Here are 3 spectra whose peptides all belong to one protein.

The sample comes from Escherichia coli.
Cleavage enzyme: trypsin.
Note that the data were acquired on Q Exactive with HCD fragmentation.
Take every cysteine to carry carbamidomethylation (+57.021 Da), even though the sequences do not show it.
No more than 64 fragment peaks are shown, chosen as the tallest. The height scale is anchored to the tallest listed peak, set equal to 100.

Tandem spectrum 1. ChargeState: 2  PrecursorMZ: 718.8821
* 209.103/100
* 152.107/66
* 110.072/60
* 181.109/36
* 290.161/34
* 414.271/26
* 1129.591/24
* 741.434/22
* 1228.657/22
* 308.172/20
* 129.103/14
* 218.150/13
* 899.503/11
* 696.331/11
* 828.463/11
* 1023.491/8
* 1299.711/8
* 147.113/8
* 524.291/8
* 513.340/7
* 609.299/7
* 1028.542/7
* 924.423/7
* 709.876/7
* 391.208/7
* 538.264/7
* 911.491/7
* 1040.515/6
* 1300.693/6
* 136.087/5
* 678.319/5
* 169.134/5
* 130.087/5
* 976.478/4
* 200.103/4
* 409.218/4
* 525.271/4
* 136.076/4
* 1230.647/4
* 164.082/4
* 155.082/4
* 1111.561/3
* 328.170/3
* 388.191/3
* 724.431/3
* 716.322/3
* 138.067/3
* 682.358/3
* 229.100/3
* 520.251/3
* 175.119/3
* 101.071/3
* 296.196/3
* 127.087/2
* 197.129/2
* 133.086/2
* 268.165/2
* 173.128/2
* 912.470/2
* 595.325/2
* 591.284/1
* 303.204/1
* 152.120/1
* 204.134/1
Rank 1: HAVTEASPMVK(+68.03)AK
Probability: 0.99
Peak assignments:
H immonium 110.072
y1-H2O 129.103
y1-NH3 130.087
y1 147.113
a2 181.109
b2 209.103
y2 218.150
PM internal 229.100
K(+68.03)A internal 268.165
b3-H2O 290.161
VK(+68.03) internal 296.196
b3 308.172
PMV internal 328.170
b8-H2O²⁺ 388.191
b4-H2O 391.208
b4 409.218
y3 414.271
y4 513.340
b5-H2O 520.251
PMVK(+68.03) internal 524.291
b5 538.264
b6-H2O 591.284
PMVK(+68.03)A internal 595.325
b6 609.299
b7-H2O 678.319
b7 696.331
prec-H2O²⁺ 709.876
y6 741.434
y7 828.463
y8 899.503
b9 924.423
b10 1023.491
y9 1028.542
y10 1129.591
y11 1228.657

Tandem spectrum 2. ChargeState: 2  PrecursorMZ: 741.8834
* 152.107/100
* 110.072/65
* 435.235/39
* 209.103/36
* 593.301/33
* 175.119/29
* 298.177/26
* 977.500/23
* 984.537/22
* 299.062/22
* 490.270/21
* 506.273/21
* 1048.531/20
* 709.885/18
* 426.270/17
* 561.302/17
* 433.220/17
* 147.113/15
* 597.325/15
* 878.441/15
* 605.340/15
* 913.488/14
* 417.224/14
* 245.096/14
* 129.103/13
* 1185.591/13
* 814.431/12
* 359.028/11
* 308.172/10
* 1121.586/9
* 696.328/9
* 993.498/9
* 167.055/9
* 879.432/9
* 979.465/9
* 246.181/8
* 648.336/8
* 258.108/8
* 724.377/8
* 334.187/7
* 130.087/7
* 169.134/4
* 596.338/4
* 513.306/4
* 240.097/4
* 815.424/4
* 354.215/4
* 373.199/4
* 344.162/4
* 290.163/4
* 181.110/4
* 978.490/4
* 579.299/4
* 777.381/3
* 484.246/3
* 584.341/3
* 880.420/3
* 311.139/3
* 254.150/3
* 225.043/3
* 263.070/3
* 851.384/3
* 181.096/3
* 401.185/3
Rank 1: TK(+68.03)HAVTEASPM(+15.99)VK
Probability: 0.99
Peak assignments:
H immonium 110.072
y1-H2O 129.103
y1-NH3 130.087
y1 147.113
HA-CO internal 181.110
HA internal 209.103
PM(+15.99) internal 245.096
y2 246.181
b2 298.177
HAV internal 308.172
K(+68.03)H internal 334.187
PM(+15.99)V internal 344.162
b3-H2O 417.224
y4-CH4SO 426.270
b3 435.235
y4 490.270
b4 506.273
y5-CH4SO 513.306
y11-CH4SO²⁺ 561.302
y6-CH4SO 584.341
y11²⁺ 593.301
b5 605.340
y6 648.336
prec-CH4SO²⁺ 709.885
y7 777.381
y8-CH4SO 814.431
y9 977.500
y10-CH4SO 984.537
b9 993.498
y10 1048.531
y11 1185.591

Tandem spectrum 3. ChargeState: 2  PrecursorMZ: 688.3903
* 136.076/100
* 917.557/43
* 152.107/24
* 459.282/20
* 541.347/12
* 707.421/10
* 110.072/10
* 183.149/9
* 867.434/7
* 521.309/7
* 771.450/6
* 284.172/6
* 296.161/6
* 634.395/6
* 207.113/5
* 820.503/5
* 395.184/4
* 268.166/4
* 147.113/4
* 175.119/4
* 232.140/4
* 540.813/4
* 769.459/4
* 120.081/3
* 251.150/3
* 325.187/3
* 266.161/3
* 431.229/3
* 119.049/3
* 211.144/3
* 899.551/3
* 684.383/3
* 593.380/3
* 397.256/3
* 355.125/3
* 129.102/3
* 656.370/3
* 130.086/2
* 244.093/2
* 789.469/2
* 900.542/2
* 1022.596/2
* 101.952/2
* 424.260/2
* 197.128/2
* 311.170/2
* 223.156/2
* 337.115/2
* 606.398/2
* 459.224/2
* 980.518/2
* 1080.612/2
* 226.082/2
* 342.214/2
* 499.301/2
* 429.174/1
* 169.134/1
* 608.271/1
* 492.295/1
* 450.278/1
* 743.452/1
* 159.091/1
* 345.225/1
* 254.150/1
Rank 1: (-17.03)-QLAYPINK(+68.03)LHK
Probability: 0.99
Peak assignments:
H immonium 110.072
y1-H2O 129.102
y1-NH3 130.086
Y immonium 136.076
y1 147.113
PI-CO internal 183.149
a2 197.128
b2-H2O 207.113
PI internal 211.144
LH-CO internal 223.156
LH internal 251.150
y2-H2O 266.161
a3 268.166
y2 284.172
b3 296.161
NK(+68.03) internal 311.170
PIN internal 325.187
y3 397.256
a4 431.229
b4 459.224
y7²⁺ 459.282
PINK(+68.03) internal 521.309
y8²⁺ 540.813
y4 593.380
PINK(+68.03)L internal 634.395
y5 707.421
PINK(+68.03)LH internal 771.450
y6 820.503
y7 917.557
y8 1080.612

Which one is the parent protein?
Small ribosomal subunit protein bS6 (rpsF, P0A4D1).

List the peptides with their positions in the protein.
QLAYPINKLHK (46-56), TKHAVTEASPMVK (92-104), HAVTEASPMVKAK (94-106).

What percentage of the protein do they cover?
They account for 26 of the protein's 131 residues (20%).